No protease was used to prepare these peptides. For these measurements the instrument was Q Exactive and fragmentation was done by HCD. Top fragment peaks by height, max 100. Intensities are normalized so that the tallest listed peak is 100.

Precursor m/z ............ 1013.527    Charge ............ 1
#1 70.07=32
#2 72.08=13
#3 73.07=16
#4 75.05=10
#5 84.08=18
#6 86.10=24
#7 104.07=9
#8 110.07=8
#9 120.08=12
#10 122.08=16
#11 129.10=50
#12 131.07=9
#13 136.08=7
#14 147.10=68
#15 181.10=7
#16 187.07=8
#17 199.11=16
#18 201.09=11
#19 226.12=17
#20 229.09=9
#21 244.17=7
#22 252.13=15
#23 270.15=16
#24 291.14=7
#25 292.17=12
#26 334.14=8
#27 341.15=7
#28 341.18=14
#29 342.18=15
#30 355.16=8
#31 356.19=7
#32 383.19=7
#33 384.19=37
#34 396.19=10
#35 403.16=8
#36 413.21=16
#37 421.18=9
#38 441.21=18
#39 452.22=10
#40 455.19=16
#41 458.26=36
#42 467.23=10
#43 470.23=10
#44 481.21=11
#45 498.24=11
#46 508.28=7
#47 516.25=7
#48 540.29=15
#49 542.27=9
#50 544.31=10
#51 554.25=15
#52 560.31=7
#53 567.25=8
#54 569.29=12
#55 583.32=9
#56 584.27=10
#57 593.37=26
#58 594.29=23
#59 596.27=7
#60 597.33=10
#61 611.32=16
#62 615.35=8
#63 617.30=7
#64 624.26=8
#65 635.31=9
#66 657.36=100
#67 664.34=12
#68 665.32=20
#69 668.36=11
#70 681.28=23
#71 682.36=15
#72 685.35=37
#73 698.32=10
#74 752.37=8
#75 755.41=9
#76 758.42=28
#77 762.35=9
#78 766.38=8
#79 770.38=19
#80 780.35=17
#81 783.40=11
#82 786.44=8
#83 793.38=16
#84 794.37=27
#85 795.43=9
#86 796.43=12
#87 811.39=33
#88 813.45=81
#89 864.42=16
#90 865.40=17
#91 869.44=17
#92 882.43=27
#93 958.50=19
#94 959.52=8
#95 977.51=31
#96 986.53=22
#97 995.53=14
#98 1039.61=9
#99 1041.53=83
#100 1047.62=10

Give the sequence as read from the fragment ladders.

Precursor m/z 1013.527, charge 1+, neutral mass 1012.520 Da.

y series from the C-terminal end, starting value H2O + H+ (19.018):
y ion 544.31: +525.29 = an unresolved gap
y ion 615.35: +71.04 = A
y ion 813.45: +198.10 = a gap, perhaps P + T
Gap from the last y ion to MH+: 200.08 = a gap, perhaps A + E, or C + P

Beginning at a proton (1.007), read the b ions from the N-terminus:
b2 201.09: +200.08 = a gap, perhaps A + E
b ion 470.23: +269.14 = an unresolved gap
b ion 584.27: +114.04 = N
b ion 698.32: +114.05 = possibly N, or G + G
b ion 811.39: +113.07 = L/I
b ion 882.43: +71.04 = A
MH+ minus water minus the last b ion: 113.09 = L/I

From these steps alone: [200.08 Da][198.10 Da]AN[114.05 Da]LAL. Mass does not tell L from I, so L stands for either.

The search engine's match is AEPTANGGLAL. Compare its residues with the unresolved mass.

200.08 = AE (calculated 200.080)
198.10 = PT (calculated 198.100)
114.05 = GG (calculated 114.043)
Whole peptide: calculated 1012.519 Da, measured 1012.520.

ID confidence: 99%
Peak annotations:
- 544.31: y(6)
- 615.35: y(7)
- 813.45: y(9)
- 201.09: b(2)
- 470.23: b(5)
- 584.27: b(6)
- 698.32: b(8)
- 811.39: b(9)
- 882.43: b(10)
- 795.43: y(9)-H2O
- 796.43: y(9)-NH3
- 452.22: b(5)-H2O
- 567.25: b(6)-NH3
- 624.26: b(7)-NH3
- 681.28: b(8)-NH3
- 793.38: b(9)-H2O
- 794.37: b(9)-NH3
- 864.42: b(10)-H2O
- 865.40: b(10)-NH3
- 270.15: a(3)
- 783.40: a(9)
- 995.53: precursor-H2O
- 229.09: NGG internal
- 342.18: NGGL internal
- 384.19: PTAN internal
- 441.21: PTANG internal
- 70.07: immonium P
- 86.10: immonium L/I